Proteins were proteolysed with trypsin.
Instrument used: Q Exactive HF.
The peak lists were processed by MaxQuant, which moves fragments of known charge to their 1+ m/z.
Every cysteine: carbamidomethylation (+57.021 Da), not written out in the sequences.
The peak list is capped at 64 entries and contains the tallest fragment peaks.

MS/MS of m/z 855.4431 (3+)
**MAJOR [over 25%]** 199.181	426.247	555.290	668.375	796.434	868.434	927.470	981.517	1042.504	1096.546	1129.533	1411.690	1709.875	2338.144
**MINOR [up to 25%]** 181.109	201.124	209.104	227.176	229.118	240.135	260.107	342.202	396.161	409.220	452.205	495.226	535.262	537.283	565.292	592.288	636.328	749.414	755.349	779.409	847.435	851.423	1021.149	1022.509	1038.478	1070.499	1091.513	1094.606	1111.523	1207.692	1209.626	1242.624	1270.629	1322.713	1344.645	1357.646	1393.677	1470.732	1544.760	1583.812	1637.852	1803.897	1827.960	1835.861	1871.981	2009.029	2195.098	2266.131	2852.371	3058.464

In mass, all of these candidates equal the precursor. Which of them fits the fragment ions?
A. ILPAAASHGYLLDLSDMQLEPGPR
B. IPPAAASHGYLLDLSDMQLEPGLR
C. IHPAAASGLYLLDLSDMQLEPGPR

A, ILPAAASHGYLLDLSDMQLEPGPR. Matched b and y ions by option: 19 for A, 1 for B and 16 for C.

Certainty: 99%
Peak annotations: a2 = 199.181, int(LS) = 201.124, b2 = 227.176, int(LD) = 229.118, int(PAA) = 240.135, int(MQ) = 260.107, int(LLD) = 342.202, y4-NH3 = 409.220, y4 = 426.247, int(PAAASH) = 535.262, y5-H2O = 537.283, y5 = 555.290, y6 = 668.375, y7-NH3 = 779.409, y7 = 796.434, y8 = 927.470, b10 = 981.517, y9 = 1042.504, b11 = 1094.606, y10-H2O = 1111.523, y10 = 1129.533, b12 = 1207.692, y11 = 1242.624, b13 = 1322.713, y12 = 1357.646, y13 = 1470.732, y14 = 1583.812, b16 = 1637.852, y16 = 1803.897, y22 = 2338.144